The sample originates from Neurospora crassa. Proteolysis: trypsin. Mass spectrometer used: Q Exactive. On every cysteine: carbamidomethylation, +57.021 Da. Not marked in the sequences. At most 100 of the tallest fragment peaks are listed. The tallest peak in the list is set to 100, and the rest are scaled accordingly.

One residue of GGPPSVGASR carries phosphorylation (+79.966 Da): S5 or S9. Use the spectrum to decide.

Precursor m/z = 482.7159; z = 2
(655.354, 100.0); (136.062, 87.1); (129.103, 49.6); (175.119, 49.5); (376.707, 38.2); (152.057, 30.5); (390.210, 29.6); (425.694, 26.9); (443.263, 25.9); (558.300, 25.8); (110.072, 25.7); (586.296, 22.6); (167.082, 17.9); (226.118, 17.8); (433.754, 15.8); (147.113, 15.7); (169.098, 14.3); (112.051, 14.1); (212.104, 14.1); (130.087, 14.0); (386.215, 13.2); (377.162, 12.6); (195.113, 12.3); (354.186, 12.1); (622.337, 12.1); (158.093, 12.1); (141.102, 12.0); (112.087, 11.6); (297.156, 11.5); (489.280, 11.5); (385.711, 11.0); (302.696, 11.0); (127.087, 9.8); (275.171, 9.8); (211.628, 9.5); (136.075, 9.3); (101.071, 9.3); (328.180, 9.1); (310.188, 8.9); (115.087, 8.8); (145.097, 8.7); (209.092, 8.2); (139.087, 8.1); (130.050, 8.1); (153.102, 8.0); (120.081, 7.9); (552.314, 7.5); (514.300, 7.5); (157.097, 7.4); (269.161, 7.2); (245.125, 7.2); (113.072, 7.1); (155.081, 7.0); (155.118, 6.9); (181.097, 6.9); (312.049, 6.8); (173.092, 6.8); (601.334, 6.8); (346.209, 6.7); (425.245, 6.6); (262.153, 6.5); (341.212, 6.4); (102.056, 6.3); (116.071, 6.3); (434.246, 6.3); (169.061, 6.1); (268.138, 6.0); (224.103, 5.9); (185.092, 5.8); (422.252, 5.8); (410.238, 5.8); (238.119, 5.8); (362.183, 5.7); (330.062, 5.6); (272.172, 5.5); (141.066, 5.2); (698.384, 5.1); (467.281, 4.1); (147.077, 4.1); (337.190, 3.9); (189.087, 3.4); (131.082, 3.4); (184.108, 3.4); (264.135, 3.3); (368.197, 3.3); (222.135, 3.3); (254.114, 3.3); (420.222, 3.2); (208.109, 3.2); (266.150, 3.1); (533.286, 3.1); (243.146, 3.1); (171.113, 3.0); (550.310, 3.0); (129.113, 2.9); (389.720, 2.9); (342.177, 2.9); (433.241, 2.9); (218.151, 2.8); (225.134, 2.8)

The fragment evidence, y2+ at 262.153, y4+ at 390.210 and y5+ at 489.280, agrees with S5 but not with S9. The site is S5, that is, GGPPS[Phospho]VGASR.

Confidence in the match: 99%
Peaks accounted for:
- imm R-NH3, 112.087
- imm R, 129.113
- y1-NH3+, 158.093
- y1+, 175.119
- a3+, 184.108
- b3+, 212.104
- y2-NH3+, 245.125
- y2+, 262.153
- y7-H3PO4++, 328.180
- y8-H3PO4++, 376.707
- y7++, 377.162
- y4+, 390.210
- y8++, 425.694
- y5+, 489.280
- y6-H3PO4+, 558.300
- y7-H3PO4+, 655.354